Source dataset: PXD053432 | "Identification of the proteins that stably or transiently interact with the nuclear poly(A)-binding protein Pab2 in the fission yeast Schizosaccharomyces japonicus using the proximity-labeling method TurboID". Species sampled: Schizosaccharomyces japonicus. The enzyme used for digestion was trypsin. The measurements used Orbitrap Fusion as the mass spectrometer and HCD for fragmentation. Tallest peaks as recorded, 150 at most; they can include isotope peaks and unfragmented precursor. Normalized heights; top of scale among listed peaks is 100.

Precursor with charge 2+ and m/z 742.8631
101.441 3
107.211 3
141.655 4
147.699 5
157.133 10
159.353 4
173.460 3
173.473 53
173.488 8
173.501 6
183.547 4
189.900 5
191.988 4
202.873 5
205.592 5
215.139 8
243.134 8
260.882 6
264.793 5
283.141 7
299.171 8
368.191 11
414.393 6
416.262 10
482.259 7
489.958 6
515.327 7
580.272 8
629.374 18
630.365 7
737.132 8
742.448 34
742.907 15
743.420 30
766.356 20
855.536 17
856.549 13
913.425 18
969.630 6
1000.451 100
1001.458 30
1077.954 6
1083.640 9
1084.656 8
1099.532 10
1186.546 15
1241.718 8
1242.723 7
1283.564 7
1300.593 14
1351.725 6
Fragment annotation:
157.133 a2+
299.171 b3+
368.191 b4-H2O+
580.272 y4+
766.356 y5+
913.425 y6+
1000.451 y7+
1001.458 y7+ 13C
1099.532 y8+
1186.546 y9+
1283.564 y10-NH3+
1300.593 y10+
Candidate sequences: {"AINSVSFWEEFR": "high"}
Calculated mass: 1483.7096 Da
Mass error: +1.4 ppm
Explained intensity: 40%
Backbone bonds with an ion: 7 of 11
From protein: Tryptophan synthase (trp2, B6K8C9)
Protein positions: 336-347
Taxon: Schizosaccharomyces japonicus
Residues the ladder does not order: A1-I2, E9-R12
Another precursor seems to contribute: LESADLLLNVGALR, charge 2, m/z 742.43; its peaks: b2+ 243.134, y4+ 416.262, y5+ 515.327, y6+ 629.374, y8+ 855.536, y12+ 1241.718